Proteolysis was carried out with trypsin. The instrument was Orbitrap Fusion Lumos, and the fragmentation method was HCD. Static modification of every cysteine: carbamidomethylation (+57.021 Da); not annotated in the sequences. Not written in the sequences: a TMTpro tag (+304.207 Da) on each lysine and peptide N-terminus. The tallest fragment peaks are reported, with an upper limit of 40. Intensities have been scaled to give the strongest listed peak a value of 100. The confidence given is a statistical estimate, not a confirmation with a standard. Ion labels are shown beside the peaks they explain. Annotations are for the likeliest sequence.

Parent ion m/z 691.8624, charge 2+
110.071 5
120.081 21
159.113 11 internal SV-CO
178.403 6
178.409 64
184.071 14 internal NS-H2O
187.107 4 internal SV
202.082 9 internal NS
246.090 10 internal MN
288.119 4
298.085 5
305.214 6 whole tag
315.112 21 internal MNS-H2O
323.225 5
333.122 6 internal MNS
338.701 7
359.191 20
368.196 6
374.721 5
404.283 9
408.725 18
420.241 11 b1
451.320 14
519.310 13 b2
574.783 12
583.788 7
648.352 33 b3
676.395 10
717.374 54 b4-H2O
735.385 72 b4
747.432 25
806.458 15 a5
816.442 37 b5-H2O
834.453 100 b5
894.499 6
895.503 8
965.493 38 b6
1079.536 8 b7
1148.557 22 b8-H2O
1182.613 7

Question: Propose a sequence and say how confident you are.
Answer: DVESVMNSVV (confidence 99%)

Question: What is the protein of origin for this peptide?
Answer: Eukaryotic translation initiation factor 3 subunit M (EIF3M, Q7L2H7), residues 59 to 68.

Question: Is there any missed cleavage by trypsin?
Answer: Zero.

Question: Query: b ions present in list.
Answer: b1, b2, b3, b4, b5, b6 and b7.